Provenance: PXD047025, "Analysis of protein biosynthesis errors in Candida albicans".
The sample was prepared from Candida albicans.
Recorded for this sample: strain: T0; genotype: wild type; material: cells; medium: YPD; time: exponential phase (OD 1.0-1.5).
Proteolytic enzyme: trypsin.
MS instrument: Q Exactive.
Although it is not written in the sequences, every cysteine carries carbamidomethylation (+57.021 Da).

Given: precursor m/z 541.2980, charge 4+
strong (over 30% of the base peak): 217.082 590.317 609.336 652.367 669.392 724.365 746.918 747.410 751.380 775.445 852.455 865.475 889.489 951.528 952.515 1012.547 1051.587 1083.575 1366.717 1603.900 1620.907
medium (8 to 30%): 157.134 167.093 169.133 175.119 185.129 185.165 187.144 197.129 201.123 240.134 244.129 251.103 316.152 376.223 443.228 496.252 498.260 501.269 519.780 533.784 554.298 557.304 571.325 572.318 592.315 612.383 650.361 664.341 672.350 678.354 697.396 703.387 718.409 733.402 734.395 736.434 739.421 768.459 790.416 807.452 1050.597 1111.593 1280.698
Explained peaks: y8 at 952.515 | y7 at 865.475 | y9 at 1051.587 | a6 at 669.392 | y17-17^2 at 951.528 | y12 at 1366.717 | b9 at 1012.547 | y5 at 590.317 | internal VSE at 316.152 | y6 at 718.409 | b12-17 at 1280.698 | b6 at 697.396 | b4 at 501.269 | b2 at 244.129 | b10 at 1111.593 | y13^2 at 733.402 | b9-17^2 at 498.260 | b16^3 at 592.315
Ranked matches:
1) KDEKPVVSEVVSFKSDLQK (99%)
Calculated mass: 2161.1630 Da | Mass error: -0.1 ppm | Share of listed intensity explained: 35% | Backbone bonds with an ion: 11 of 18 | Protein match: Autophagy-related protein 27 (ATG27, Q5A5S7) | Residues: 81-99 | Taxon: Candida albicans | Neutral mass: 2161.163 Da | Order not fixed by the main ion series: K1-D2, E3-K4, P5-V6, S8-E9, S15-D16, L17-K19
Another precursor seems to contribute: KSGANIVVKDLSSFR, 3+, precursor 540.97. Ions: y1 at 175.119 | y4 at 496.252 | b6 at 571.325 | y5 at 609.336 | y6 at 724.365 | y7 at 852.455 | y9 at 1050.597